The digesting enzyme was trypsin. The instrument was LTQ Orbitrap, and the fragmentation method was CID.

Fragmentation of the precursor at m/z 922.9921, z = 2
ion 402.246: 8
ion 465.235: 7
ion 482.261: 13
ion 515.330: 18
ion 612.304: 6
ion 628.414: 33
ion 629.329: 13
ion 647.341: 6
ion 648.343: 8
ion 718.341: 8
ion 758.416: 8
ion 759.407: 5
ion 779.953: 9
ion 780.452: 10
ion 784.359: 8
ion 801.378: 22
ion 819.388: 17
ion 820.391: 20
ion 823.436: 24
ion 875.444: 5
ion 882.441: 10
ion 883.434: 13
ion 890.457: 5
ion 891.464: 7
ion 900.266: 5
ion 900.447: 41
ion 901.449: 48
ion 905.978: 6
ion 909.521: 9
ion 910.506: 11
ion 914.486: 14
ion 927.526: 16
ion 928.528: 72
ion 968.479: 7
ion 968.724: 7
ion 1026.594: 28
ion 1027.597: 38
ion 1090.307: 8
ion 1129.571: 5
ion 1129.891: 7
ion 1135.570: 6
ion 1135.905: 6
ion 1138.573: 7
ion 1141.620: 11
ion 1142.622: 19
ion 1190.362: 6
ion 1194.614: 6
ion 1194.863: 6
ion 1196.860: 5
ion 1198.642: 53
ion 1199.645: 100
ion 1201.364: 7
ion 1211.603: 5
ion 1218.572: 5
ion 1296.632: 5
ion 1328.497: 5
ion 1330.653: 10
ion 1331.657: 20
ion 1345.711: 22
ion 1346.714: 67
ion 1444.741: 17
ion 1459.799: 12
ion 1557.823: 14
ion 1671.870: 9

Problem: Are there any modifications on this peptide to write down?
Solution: Modifications to report: none.

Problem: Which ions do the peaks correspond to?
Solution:
402.246 → y3
482.261 → b5-H2O
515.330 → y4
628.414 → y5
629.329 → b6-H2O
647.341 → b6
801.378 → b8-H2O
819.388 → b8
900.447 → b9-H2O
901.449 → b9-H2O M+1
909.521 → y8-H2O
910.506 → y8-NH3
914.486 → precursor-NH3++
927.526 → y8
1026.594 → y9
1141.620 → y10
1198.642 → y11
1330.653 → b13
1345.711 → y12

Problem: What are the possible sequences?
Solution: SIGELFGDVPSDILLNR - 0.99

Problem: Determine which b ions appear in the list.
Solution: b6, b8 and b13.